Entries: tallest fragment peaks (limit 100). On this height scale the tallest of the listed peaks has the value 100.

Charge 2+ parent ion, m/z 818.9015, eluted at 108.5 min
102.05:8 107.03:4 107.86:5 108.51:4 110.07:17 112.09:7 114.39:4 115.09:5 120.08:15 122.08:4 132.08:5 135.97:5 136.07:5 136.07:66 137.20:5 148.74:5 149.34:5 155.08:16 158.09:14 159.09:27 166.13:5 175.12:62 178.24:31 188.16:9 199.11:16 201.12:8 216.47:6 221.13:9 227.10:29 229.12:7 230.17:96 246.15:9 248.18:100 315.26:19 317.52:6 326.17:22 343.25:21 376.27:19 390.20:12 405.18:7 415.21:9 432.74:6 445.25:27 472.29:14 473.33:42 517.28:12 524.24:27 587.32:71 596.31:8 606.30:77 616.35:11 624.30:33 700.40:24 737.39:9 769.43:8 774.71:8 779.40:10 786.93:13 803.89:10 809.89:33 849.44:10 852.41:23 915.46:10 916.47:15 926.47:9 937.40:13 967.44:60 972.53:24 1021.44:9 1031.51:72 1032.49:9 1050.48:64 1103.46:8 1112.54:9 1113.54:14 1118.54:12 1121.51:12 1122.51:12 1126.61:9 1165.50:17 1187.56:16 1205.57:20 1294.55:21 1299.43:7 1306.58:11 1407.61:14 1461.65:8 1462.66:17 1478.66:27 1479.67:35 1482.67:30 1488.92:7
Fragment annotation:
102.05: Imm-E
112.09: Imm-R-NH3
158.09: y1-NH3
159.09: Imm-W
175.12: y1
230.17: intact tag
246.15: y2
315.26: a1
343.25: b1
415.21: y3-NH3
472.29: b2
587.32: b3
606.30: y5
700.40: b4
769.43: b5-H2O
809.89: prec-H2O^2
916.47: b6
937.40: y8
1031.51: b7
1050.48: y9
1118.54: b8
1165.50: y10
1187.56: b9-H2O
1205.57: b9
1294.55: y11
Ranking:
1. [TMT6plex]-LEDISEDSSWAR: 99%
Modified residues: a TMT 6/10/11-plex tag on the N-terminus
Chemical formula: C67[13C]4H110N17[15N]O26
Calculated mass: 1635.7943 Da
Error: -3.6 ppm
Backbone bonds with an ion: 10 of 11
Source protein: Solute carrier family 5 member 2 (SLC5A2, A0ABI7Y3G9)
Taxon: Felis catus
Neutral mass: 1635.788 Da

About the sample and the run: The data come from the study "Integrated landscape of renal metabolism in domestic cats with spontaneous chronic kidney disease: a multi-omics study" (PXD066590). The sample is from Felis catus. Recorded for this sample: material: kidney cortex. Cleaved with trypsin. The instrument used was Orbitrap Fusion Lumos.